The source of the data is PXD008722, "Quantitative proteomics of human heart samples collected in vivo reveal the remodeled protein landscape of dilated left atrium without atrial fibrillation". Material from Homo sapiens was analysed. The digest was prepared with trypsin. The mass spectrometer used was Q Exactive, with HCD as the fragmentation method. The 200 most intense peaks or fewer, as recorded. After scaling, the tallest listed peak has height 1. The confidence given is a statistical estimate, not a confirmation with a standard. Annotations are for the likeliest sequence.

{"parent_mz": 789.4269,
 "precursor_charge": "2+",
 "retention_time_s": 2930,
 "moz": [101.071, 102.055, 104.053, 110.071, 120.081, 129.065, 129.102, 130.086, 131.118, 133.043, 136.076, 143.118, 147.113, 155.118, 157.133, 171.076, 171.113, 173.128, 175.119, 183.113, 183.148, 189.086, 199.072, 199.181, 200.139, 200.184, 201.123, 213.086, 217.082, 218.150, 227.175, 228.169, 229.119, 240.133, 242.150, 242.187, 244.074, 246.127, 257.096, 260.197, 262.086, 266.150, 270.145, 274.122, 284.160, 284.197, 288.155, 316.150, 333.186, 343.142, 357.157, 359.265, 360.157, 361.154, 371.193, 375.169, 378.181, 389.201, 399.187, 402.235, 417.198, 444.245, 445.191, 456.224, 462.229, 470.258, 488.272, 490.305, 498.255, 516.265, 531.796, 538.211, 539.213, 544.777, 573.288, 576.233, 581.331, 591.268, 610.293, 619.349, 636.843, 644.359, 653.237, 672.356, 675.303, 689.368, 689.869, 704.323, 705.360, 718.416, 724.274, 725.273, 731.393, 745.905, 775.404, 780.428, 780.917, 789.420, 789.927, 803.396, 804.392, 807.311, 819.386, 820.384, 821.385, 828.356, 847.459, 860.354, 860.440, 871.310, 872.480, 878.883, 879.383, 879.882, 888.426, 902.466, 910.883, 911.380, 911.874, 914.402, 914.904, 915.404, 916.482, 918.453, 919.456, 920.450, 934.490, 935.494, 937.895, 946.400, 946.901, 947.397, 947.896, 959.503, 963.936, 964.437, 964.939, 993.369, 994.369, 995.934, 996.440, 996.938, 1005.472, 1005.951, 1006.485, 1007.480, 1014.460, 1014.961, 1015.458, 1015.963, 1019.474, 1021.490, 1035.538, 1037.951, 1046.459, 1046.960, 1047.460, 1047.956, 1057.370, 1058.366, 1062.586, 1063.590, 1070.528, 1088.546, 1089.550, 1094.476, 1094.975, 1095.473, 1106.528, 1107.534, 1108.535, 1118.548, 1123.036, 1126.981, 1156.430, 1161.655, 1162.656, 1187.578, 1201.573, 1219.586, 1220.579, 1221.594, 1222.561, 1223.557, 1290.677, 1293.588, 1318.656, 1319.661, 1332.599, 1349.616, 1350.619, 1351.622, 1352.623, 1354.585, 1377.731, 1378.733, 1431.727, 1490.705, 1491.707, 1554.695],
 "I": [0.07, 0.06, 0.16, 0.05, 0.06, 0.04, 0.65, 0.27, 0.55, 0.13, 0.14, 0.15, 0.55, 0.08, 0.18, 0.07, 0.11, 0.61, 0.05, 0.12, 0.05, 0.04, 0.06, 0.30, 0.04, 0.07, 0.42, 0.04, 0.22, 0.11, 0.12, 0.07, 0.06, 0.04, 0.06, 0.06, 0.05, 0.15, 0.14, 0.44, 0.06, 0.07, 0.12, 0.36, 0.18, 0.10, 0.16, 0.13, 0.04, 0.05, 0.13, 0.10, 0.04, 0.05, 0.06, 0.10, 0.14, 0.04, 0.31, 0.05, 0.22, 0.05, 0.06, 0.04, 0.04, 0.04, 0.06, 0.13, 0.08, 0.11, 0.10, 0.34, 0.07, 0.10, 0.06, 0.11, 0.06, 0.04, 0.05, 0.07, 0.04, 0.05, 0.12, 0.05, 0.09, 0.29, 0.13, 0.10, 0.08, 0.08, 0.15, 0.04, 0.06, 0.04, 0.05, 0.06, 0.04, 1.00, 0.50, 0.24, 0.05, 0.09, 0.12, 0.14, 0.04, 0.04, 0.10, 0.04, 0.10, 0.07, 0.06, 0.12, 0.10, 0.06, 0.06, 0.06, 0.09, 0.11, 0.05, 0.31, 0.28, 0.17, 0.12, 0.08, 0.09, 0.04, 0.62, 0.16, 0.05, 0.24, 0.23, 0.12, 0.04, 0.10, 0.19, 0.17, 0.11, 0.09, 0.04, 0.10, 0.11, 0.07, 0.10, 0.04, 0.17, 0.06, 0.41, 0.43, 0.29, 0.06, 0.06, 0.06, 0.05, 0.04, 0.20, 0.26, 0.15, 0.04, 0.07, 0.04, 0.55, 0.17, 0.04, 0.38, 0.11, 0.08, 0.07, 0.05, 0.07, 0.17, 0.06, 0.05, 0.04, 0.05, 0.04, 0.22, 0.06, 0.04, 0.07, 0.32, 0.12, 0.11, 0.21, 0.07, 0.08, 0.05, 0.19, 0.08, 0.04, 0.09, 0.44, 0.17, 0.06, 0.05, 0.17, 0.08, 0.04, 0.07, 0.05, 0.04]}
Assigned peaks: {"147.11": "y1 +K", "260.20": "y2 +I", "359.27": "y3 +V", "490.31": "y4 +M", "619.35": "y5 +E", "718.42": "y6 +V", "847.46": "y7 +E", "934.49": "y8 +S", "1062.59": "y9 +K", "531.80": "y9^2", "1161.66": "y10 +V", "581.33": "y10^2", "1377.73": "y12 +SE", "689.37": "y12^2", "745.91": "y13^2 +L", "201.12": "b2 +SL", "288.16": "b3 +S", "417.20": "b4 +E", "516.27": "b5 +V", "644.36": "b6 +K", "731.39": "b7 +S", "860.44": "b8 +E", "959.50": "b9 +V", "1088.55": "b10 +E", "544.78": "b10^2", "1219.59": "b11 +M", "610.29": "b11^2", "1318.66": "b12 +V", "1431.73": "b13 +I", "129.10": "y1-H2O", "130.09": "y1-NH3", "242.19": "y2-H2O", "916.48": "y8-H2O", "636.84": "y11-H2O^2", "183.11": "b2-H2O", "270.15": "b3-H2O", "399.19": "b4-H2O", "498.26": "b5-H2O", "1070.53": "b10-H2O", "1201.57": "b11-H2O", "173.13": "a2", "389.20": "a4", "488.27": "a5", "780.43": "p-H2O^2", "780.92": "p-NH3^2", "189.09": "SE-CO internal", "199.07": "SE-H2O internal", "217.08": "SE internal", "228.17": "VK internal", "229.12": "EV internal", "316.15": "SEV internal", "360.16": "VEM internal", "444.25": "SEVK internal", "445.19": "SEVE internal", "102.06": "imm. E", "104.05": "imm. M", "689.87": "y12^2 iso1", "935.49": "y8 iso1", "1063.59": "y9 iso1", "1089.55": "b10 iso1", "1162.66": "y10 iso1", "1220.58": "b11 iso1", "1319.66": "b12 iso1", "1378.73": "y12 iso1"}
Rank 1: SLSEVKSEVEMVIK
Estimated confidence: 99%
Elemental formula: C68H120N16O24S; Calculated monoisotopic mass: 1576.8382 Da; Share of listed intensity explained: 39%; Backbone bonds with an ion: 13 of 13; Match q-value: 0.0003; Source protein: Dystrophin (DMD, P11532); Stretches of unproven order: none
Apparently also in the isolation window: ILGADTSVDLEETGR (2+, m/z 788.40): y1 175.12, b2 227.18, b3 284.20, y3 333.19, y4 462.23, b5 470.26, y7 819.39, y8 918.45, y10 1106.53, y13 1349.62